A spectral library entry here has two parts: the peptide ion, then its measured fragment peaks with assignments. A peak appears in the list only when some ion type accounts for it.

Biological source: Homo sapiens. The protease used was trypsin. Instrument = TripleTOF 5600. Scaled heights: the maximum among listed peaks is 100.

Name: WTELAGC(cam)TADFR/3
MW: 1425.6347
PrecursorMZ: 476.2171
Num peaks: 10
270.120 10 b2-H2O
322.183 100 y2
385.172 9 y6++
417.181 17 b3
437.214 30 y3
508.255 18 y4
530.259 18 b4
609.291 59 y5
658.325 9 b6
826.345 9 y7
Estimated confidence: 99%

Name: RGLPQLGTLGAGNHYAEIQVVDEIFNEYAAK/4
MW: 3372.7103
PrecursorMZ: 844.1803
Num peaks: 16
443.212 13 int VVDE
452.242 34 y4
665.398 15 b6
686.875 22 b14++
695.333 34 y6
722.422 17 b7
823.490 17 b8
842.407 78 y7
868.444 81 b17++
925.005 21 b18++
955.484 25 y8
989.021 100 b19++
1038.559 47 b20++
1064.642 24 b11
1199.571 64 y10
1235.706 17 b13
Estimated confidence: 99%